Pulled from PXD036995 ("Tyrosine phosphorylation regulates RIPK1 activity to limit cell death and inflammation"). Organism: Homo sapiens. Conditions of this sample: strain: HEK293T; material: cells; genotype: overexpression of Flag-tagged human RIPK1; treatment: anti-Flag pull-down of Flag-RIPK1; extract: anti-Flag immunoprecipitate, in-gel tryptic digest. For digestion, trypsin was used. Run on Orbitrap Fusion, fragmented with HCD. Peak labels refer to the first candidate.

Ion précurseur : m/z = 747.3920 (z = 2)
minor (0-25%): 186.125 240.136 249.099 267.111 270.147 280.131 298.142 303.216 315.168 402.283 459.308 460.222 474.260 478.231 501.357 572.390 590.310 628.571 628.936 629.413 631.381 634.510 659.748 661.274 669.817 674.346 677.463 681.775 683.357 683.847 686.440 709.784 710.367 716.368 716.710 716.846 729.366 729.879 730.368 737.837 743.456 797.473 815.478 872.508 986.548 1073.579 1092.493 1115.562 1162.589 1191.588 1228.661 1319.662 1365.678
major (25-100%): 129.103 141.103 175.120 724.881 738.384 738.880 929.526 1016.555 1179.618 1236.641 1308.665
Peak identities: y1 at 175.120, y2 at 303.216, y3 at 402.283, y4 at 501.357, y5 at 572.390, y6 at 686.440, y7 at 815.478, y8 at 929.526, y9 at 1016.555, y10 at 1179.618, y10++ at 590.310, y11 at 1308.665, b2 at 315.168, b3 at 478.231, b9 at 1092.493, b10 at 1191.588, b11 at 1319.662, y7-H2O at 797.473, y10-NH3 at 1162.589, b2-NH3 at 298.142, b3-H2O at 460.222, prec-H2O++ at 738.384, prec-NH3++ at 738.880
Best hit: K[Carbamidomethyl]EYSNENAVVKR
Probability: 40%
Competing matches: [Carbamidomethyl]-KEYSNENAVVKR - 35%; KE[Carbamidomethyl]YSNENAVVKR - 15%
Same sequence; the site is what is uncertain.
From protein: Receptor-interacting serine/threonine-protein kinase 1 (RIPK1, Q13546)
Taxon: Homo sapiens
Measured neutral mass: 1492.769 Da